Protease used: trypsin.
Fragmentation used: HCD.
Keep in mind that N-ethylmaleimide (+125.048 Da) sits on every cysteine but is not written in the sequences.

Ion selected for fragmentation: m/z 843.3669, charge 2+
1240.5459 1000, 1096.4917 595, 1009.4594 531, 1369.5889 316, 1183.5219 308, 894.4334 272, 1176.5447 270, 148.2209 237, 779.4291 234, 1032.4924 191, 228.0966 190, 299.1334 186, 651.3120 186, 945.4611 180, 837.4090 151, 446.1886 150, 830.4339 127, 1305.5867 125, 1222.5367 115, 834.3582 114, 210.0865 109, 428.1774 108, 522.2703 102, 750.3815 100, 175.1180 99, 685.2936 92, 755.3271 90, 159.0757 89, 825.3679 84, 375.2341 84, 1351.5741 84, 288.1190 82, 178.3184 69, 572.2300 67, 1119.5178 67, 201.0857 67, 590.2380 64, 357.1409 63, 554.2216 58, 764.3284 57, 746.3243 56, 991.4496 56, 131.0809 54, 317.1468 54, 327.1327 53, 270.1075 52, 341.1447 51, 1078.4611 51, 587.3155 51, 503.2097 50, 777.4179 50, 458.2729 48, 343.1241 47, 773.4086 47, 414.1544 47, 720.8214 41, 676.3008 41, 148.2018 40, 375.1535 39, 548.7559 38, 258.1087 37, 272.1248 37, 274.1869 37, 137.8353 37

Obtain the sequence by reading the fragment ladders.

The precursor at m/z 843.3669 with charge 2+ has a neutral mass of 1684.719 Da.

y ions, from the C-terminus, starting at water plus a proton (19.018):
y1 175.1180: +156.1002 = R
y2 274.1869: +99.0689 = V
y3 375.2341: +101.0472 = T
y4 522.2703: +147.0362 = M(+15.99)
y5 651.3120: +129.0417 = E
y6 750.3815: +99.0695 = V
y7 837.4090: +87.0275 = S
y8 894.4334: +57.0244 = G
y9 1009.4594: +115.0260 = D
y10 1096.4917: +87.0323 = S
y11 1183.5219: +87.0302 = S
y12 1240.5459: +57.0240 = G
y13 1369.5889: +129.0430 = E
Gap between the last y ion and the whole peptide (MH+): 316.14 = a gap (residues unknown)

b ladder, starting at 1.007 for a proton, read from the N-terminus:
b2 159.0757: +158.0684 = a gap that may be A + S, or G + T (this step gives no order)
b4 317.1468: +158.0711 = a gap that may be A + S, or G + T (this step gives no order)
b5 446.1886: +129.0418 = E
b6 503.2097: +57.0211 = G
b7 590.2380: +87.0283 = S

What the steps support is <gap 158.0684><gap 158.0711>EGSSDGSVEM[Oxidation]TVR; they leave the rest open.

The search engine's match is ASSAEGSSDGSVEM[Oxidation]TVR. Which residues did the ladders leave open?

158.0684 Da is AS, whose residues add up to 158.069.
158.0711 Da is SA, whose residues add up to 158.069.
The whole peptide comes to 1684.721 Da, against 1684.719 measured.

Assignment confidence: 0.99
What each peak is:
- y1, 175.12
- y2, 274.19
- y3, 375.23
- y4, 522.27
- y5, 651.31
- y6, 750.38
- y7, 837.41
- y8, 894.43
- y9, 1009.46
- y10, 1096.49
- y10²⁺, 548.76
- y11, 1183.52
- y12, 1240.55
- y13, 1369.59
- y13²⁺, 685.29
- y14²⁺, 720.82
- y15²⁺, 764.33
- b2, 159.08
- b4, 317.15
- b5, 446.19
- b6, 503.21
- b7, 590.24
- y4-CH4SO, 458.27
- y5-CH4SO, 587.32
- y7-CH4SO, 773.41
- y8-CH4SO, 830.43
- y9-CH4SO, 945.46
- y9-H2O, 991.45
- y10-CH4SO, 1032.49
- y12-CH4SO, 1176.54
- y12-H2O, 1222.54
- y13-CH4SO, 1305.59
- y13-H2O, 1351.57
- y13-H2O²⁺, 676.30
- y15-H2O²⁺, 755.33
- b3-H2O, 228.10
- b4-H2O, 299.13
- b5-H2O, 428.18
- b7-H2O, 572.23
- a2, 131.08
- precursor-H2O²⁺, 834.36
- internal AE, 201.09
- internal AEG, 258.11
- internal SAE-H2O, 270.11
- internal SAE, 288.12
- internal SSAE, 375.15